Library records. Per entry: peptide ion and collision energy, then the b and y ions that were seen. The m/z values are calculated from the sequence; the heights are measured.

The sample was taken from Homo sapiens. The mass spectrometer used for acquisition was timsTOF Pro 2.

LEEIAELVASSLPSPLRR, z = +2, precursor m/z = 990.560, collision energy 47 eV
372.177=1000 b3
685.340=984 b6
897.493=906 b8
925.558=672 y8
968.530=578 b9
1055.562=594 b10
1295.779=211 y12

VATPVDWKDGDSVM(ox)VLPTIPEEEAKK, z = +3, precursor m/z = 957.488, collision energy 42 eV
475.287=500 y4
571.309=876 y10++
604.330=397 y5
627.851=47 y11++
759.351=1000 b14++
808.885=731 b15++
830.425=192 y7
865.427=496 b16++
964.477=214 b18++
1012.510=299 b9
1141.610=513 y10
1144.578=338 y20++
1254.694=252 y11
1370.659=453 b13

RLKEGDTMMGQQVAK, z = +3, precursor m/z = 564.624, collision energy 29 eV
466.237=708 b8++
531.757=1000 b9++
630.357=566 y6
688.326=588 b12++
699.378=240 b6
737.861=288 b13++
761.397=292 y7
800.426=159 b7
892.438=120 y8
931.467=361 b8
993.486=249 y9

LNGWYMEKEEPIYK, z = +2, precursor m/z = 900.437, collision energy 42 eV
520.313=799 y4
649.356=1000 y5
906.493=464 y7
1035.536=380 y8
1280.562=564 b10
1329.640=357 y10

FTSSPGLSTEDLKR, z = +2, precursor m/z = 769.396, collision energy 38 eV
416.298=423 y3
423.187=536 b4
577.262=435 b6
660.367=476 y5
761.415=601 y6
848.447=988 y7
961.531=577 y8
1018.553=375 y9
1115.605=1000 y10
1202.638=565 y11
1289.670=250 y12
1390.717=447 y13

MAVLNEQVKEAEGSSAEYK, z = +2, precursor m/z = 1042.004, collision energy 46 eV
415.237=79 b4
529.280=790 b5
684.320=1000 y6
741.341=965 y7
870.384=421 y8
885.450=562 b8
1342.667=500 b12
1425.686=79 y13